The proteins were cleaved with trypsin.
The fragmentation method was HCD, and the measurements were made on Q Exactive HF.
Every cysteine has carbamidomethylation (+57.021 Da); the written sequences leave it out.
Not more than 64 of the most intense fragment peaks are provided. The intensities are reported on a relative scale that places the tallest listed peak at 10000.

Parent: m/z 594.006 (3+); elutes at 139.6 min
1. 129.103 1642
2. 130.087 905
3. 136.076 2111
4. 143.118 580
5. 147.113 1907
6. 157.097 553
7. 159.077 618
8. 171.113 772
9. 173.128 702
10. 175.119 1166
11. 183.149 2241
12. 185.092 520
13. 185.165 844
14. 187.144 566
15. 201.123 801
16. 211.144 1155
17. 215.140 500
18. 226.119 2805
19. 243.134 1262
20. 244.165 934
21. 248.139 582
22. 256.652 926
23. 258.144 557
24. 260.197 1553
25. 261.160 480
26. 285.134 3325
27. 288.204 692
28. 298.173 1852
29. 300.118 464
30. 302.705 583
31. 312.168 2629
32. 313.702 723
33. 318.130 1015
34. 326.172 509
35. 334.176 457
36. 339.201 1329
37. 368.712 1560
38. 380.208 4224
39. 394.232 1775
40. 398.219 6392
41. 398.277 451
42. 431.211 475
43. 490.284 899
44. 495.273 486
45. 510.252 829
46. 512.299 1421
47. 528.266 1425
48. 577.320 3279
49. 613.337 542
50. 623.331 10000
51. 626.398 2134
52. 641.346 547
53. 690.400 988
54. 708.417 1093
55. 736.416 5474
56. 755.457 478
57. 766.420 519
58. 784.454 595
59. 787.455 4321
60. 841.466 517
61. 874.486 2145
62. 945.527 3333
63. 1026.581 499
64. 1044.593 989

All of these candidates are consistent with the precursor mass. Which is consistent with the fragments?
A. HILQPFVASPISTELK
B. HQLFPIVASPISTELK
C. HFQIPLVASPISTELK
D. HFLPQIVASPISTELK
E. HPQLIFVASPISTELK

It's D: HFLPQIVASPISTELK.

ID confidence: 99%
Matched peaks: 129.10 y(1)-H2O | 130.09 y(1)-NH3 | 143.12 int. VA-CO | 147.11 y(1) | 157.10 int. SP-CO | 159.08 int. AS | 171.11 int. VA | 173.13 int. IS-CO | 183.15 int. LP-CO | 185.09 int. SP | 201.12 int. IS | 211.14 int. LP | 215.14 int. EL-CO | 226.12 int. PQ | 243.13 int. EL | 248.14 b(4)++ | 258.14 int. VAS | 260.20 y(2) | 261.16 int. FL | 285.13 b(2) | 300.12 int. STE-H2O | 312.17 b(5)++ | 318.13 int. STE | 339.20 int. LPQ | 368.71 b(6)++ | 380.21 b(3)-H2O | 394.23 y(7)++ | 398.22 b(3) | 431.21 int. ISTE | 490.28 y(4) | 495.27 b(4) | 528.27 int. PISTE | 577.32 y(5) | 623.33 b(5) | 690.40 y(6) | 708.42 a(6) | 736.42 b(6) | 787.46 y(7) | 874.49 y(8) | 945.53 y(9) | 1026.58 y(10)-H2O | 1044.59 y(10)